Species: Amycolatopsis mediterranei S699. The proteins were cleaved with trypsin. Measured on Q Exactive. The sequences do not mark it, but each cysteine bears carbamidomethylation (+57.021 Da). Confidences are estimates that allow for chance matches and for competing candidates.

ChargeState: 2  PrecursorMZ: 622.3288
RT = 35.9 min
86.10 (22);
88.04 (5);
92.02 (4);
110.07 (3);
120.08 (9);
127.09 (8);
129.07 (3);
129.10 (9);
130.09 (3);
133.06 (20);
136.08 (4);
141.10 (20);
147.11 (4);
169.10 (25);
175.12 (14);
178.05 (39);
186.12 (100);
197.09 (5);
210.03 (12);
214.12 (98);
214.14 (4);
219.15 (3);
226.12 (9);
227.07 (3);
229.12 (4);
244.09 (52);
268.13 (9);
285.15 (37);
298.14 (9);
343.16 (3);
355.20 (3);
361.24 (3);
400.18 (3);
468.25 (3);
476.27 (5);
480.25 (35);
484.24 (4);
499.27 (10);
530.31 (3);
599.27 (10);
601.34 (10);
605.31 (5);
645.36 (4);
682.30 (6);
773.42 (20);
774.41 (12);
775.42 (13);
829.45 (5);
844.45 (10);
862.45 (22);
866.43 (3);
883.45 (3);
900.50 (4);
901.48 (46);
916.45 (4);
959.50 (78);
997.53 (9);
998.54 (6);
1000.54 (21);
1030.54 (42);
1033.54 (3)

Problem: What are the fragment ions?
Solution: imm. L/I 86.10 | imm. D 88.04 | y1-H2O 129.10 | y1-NH3 130.09 | internal AP-CO 141.10 | y1 147.11 | internal AP 169.10 | a2 186.12 | b2-NH3 197.09 | b2 214.12 | b3-NH3 268.13 | b3 285.15 | internal VAPS 355.20 | y3 361.24 | y4 476.27 | y9²⁺ 480.25 | internal PSGLE 484.24 | internal PSGLED 599.27 | y5 605.31 | y7 775.42 | y8 862.45 | y9 959.50 | y10 1030.54

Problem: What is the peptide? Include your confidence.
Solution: NVAPSGLEDTIK (99%)
Likely also present: DQVGAGAEELVR (2+), giving y1 175.12 | b2 244.09 | b3 343.16 | b4 400.18 | y7 773.42 | y8 844.45 | y9 901.48 | y10 1000.54